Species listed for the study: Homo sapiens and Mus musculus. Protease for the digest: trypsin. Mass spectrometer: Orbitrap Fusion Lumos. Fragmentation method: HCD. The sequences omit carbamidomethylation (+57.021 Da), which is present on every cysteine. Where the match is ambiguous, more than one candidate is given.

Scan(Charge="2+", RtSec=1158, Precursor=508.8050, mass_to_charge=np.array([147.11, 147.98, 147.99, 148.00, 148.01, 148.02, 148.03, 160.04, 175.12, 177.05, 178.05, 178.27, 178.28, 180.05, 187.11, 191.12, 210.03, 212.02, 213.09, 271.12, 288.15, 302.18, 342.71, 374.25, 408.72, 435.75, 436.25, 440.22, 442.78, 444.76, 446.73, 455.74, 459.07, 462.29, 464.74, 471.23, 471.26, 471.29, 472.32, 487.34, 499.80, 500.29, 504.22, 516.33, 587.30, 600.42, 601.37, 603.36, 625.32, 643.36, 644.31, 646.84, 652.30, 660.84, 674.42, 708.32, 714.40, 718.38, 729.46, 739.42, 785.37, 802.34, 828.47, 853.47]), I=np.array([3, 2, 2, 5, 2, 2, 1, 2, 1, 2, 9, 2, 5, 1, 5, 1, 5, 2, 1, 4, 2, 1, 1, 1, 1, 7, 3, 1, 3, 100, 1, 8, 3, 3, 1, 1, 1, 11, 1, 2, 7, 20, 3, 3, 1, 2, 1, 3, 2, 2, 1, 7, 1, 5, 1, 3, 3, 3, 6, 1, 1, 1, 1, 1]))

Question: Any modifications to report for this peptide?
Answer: No reportable modification.

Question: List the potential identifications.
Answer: MRELLARK (almost certain, 99%)

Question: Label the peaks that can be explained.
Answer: 147.11 y1; 374.25 y3; 487.34 y4; 600.42 y5; 729.46 y6; 288.15 b2; 643.36 b5; 714.40 b6; 435.75 b7²⁺; 271.12 b2-NH3; 853.47 b7-NH3; 499.80 p-H2O²⁺; 500.29 p-NH3²⁺